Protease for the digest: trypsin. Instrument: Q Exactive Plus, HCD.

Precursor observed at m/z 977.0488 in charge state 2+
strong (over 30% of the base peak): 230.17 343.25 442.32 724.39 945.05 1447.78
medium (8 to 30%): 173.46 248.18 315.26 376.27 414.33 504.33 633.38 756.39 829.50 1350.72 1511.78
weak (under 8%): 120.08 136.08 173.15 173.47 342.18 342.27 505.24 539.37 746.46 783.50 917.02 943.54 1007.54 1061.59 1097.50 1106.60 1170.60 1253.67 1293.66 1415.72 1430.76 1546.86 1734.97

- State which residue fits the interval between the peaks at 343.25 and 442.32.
  Gap 99.07: valine (V), residue mass 99.07.

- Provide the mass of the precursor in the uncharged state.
  Multiplying (m/z − 1.00728) by 2 gives a neutral mass of 1952.083 Da.

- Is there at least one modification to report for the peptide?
  Yes, list a TMT 6/10/11-plex tag on the N-terminus, oxidation on M8 and a TMT 6/10/11-plex tag on K12.

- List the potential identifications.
  * (+229.16)-IVPPFYNM(+15.99)IEQK(+229.16) (near certain)

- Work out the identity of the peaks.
  442.32 b(2) | 343.25 b(1) | 1447.78 y(10)-CH4SO | 230.17 intact tag | 945.05 prec-CH4SO^2 | 724.39 y(10)-CH4SO^2 | 315.26 a(1) | 756.39 y(10)^2 | 414.33 a(2) | 376.27 y(1) | 1511.78 y(10) | 633.38 y(3) | 504.33 y(2) | 1350.72 y(9)-CH4SO | 829.50 y(5)-CH4SO | 746.46 y(4) | 943.54 y(6)-CH4SO | 1106.60 y(7)-CH4SO | 1253.67 y(8)-CH4SO | 136.08 imm(Y) | 783.50 b(5) | 1170.60 y(7) | 120.08 imm(F) | 505.24 internal-PPFY | 539.37 b(3) | 1007.54 y(6) | 342.18 internal-PPF